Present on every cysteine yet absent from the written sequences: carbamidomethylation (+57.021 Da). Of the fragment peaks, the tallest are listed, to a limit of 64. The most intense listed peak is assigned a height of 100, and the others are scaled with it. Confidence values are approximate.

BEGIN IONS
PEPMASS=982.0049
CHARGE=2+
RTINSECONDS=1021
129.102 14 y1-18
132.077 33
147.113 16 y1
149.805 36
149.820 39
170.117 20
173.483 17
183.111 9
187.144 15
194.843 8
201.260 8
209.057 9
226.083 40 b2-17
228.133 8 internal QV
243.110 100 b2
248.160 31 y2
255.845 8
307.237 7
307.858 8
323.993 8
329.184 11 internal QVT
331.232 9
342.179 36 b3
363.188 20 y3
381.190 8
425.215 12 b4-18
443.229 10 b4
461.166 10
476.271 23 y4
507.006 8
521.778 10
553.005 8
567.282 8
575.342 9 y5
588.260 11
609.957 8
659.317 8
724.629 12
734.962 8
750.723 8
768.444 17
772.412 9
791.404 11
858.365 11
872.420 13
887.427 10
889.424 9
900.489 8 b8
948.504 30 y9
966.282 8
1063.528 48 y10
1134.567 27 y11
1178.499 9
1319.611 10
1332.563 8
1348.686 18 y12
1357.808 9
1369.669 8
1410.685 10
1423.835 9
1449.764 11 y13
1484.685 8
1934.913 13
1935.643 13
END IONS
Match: NQVTATK[+86.0368]ADGSTQVIDTK
Reliability: 90%
PTMs: hydroxyisobutyrylation on K7; Mass error: +2.4 ppm; Cleavages seen: 13 of 17; Source protein: Dihydrolipoyl dehydrogenase, mitochondrial (Dld, O08749); Location: 160-177; Organism: Mus musculus

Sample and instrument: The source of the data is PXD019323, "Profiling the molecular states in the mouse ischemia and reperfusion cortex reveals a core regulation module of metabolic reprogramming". The sample under study is from Mus musculus. Proteins were digested with trypsin. The measurements used Q Exactive Plus as the mass spectrometer and HCD for fragmentation.